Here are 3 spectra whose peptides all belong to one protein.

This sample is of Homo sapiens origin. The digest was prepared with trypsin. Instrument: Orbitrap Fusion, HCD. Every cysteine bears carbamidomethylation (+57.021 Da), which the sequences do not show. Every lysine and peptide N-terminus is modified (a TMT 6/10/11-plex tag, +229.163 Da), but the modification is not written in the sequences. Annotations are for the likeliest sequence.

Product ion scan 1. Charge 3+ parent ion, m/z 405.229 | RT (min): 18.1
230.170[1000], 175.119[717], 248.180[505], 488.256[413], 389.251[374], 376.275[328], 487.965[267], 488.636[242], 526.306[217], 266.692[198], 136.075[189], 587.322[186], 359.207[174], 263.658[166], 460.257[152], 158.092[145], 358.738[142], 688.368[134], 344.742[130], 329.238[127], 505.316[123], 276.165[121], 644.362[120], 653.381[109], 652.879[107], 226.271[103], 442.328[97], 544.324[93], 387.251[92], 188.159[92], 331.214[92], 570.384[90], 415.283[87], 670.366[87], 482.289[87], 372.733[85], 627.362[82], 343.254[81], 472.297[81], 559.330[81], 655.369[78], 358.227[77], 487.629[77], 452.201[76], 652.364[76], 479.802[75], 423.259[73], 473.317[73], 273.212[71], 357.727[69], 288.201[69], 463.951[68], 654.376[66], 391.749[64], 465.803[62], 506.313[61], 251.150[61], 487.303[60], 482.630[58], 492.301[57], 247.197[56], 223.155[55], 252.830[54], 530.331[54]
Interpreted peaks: 175.119 (y1 +R); 276.165 (y2 +T); 389.251 (y3 +L); 526.306 (y4 +H); 263.658 (y4 2+); 627.362 (y5 +T); 359.207 (b1 +E); 488.256 (b2 +E); 587.322 (b3 +V); 688.368 (b4 +T); 158.092 (y1-NH3); 670.366 (b4-H2O); 331.214 (a1); 460.257 (a2); 559.330 (a3); 230.170 (cleaved tag)
Sequence: EEVTHLTR, 99%

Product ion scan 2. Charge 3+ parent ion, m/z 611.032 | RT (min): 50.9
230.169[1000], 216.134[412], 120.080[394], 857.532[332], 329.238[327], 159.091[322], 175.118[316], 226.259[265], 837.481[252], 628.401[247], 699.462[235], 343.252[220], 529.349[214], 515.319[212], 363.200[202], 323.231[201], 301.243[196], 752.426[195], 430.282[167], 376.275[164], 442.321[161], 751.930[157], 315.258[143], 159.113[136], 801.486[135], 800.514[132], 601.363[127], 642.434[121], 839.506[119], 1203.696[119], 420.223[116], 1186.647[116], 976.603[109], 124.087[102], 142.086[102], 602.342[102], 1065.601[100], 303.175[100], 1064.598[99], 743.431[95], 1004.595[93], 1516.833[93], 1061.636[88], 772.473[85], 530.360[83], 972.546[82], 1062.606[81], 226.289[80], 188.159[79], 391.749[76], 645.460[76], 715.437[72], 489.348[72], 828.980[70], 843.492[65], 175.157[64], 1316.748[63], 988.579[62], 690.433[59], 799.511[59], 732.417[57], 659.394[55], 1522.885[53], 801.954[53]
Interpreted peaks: 175.118 (y1 +R); 645.460 (y3 +KL); 323.231 (y3 2+); 430.282 (y5 2+ +VD); 988.579 (y6 +E); 1203.696 (y8 +SQ); 602.342 (y8 2+); 1316.748 (y9 +L); 751.930 (y10 2+ +W); 329.238 (b1 +V); 515.319 (b2 +W); 628.401 (b3 +L); 715.437 (b4 +S); 843.492 (b5 +Q); 972.546 (b6 +E); 1186.647 (b8 +VD); 828.980 (b10 2+ +KL); 743.431 (y10-NH3 2+); 301.243 (a1); 159.091 (W immonium); 230.169 (cleaved tag); 752.426 (y10 2+ iso1)
Sequence: VWLSQEVDKLR, 99%

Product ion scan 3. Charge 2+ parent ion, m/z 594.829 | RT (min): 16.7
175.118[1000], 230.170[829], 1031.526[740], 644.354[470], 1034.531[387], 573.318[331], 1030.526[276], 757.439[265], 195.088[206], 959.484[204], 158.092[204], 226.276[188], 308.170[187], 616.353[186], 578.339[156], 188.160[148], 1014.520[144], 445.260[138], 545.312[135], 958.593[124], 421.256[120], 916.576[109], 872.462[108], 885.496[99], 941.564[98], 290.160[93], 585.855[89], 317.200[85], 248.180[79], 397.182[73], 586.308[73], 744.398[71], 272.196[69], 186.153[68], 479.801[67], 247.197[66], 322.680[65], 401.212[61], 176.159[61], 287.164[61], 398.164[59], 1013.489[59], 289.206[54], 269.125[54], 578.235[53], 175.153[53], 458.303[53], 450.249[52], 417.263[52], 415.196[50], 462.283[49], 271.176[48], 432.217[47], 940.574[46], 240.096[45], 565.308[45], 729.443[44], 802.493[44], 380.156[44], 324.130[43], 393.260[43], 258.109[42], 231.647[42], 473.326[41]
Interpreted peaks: 175.118 (y1 +R); 432.217 (y3 +QE); 744.398 (y6 +QAL); 872.462 (y7 +Q); 317.200 (b1 +S); 445.260 (b2 +Q); 573.318 (b3 +Q); 644.354 (b4 +A); 757.439 (b5 +L); 885.496 (b6 +Q); 158.092 (y1-NH3); 415.196 (y3-NH3); 289.206 (a1); 417.263 (a2); 729.443 (a5); 230.170 (cleaved tag)
Sequence: SQQALQER, 99%

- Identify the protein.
  Sperm-associated antigen 5 (SPAG5, Q96R06).

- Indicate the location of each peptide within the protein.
  SQQALQER (673-680), EEVTHLTR (1070-1077), VWLSQEVDKLR (1113-1123).

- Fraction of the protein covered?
  27 of 1193 residues, which is 2%.